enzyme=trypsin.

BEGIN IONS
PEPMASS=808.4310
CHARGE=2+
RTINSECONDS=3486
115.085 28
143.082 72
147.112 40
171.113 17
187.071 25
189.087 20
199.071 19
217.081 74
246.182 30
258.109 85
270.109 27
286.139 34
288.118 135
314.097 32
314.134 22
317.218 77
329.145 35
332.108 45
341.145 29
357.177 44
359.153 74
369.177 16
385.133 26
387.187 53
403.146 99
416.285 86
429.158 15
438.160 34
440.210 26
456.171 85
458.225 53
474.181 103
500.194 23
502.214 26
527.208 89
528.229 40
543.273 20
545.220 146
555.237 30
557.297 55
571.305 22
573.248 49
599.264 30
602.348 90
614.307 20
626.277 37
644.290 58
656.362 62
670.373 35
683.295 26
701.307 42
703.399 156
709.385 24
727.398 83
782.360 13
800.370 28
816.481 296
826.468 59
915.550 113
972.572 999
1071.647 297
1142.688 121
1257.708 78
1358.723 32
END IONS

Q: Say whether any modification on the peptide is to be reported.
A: Negative.

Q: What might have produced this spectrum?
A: AADTDAVGVITGEVAVK
Estimated confidence: almost certain

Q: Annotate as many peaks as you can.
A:
| m/z | ion |
|---|---|
| 115.09 | a2 |
| 143.08 | b2 |
| 147.11 | y1 |
| 171.11 | int(AV) |
| 187.07 | int(AD) |
| 189.09 | int(DT-CO) |
| 199.07 | int(DT-H2O) |
| 217.08 | int(DT) |
| 246.18 | y2 |
| 258.11 | b3 |
| 270.11 | int(ADT-H2O) |
| 286.14 | int(DAV) |
| 288.12 | int(ADT) |
| 314.10 | int(DTD-H2O) |
| 317.22 | y3 |
| 332.11 | int(DTD) |
| 341.15 | b4-H2O |
| 357.18 | int(GEVA) |
| 359.15 | b4 |
| 387.19 | int(TDAV) |
| 403.15 | int(ADTD) |
| 416.29 | y4 |
| 456.17 | b5-H2O |
| 474.18 | b5 |
| 527.21 | b6-H2O |
| 545.22 | b6 |
| 602.35 | y6 |
| 626.28 | b7-H2O |
| 644.29 | b7 |
| 683.30 | b8-H2O |
| 701.31 | b8 |
| 703.40 | y7 |
| 782.36 | b9-H2O |
| 800.37 | b9 |
| 816.48 | y8 |
| 915.55 | y9 |
| 972.57 | y10 |
| 1071.65 | y11 |
| 1142.69 | y12 |
| 1257.71 | y13 |

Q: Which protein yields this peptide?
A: EDE1 protein (SMACR_08160, A0A8S8ZCT8), residues 29 to 45.

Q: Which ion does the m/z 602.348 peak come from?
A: The signal at m/z 602.348 corresponds to y6, namely the last 6 residues (GEVAVK), charge 1+.

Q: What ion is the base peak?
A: m/z 972.572 is identified as y10, representing the last 10 residues (GVITGEVAVK), charge 1+.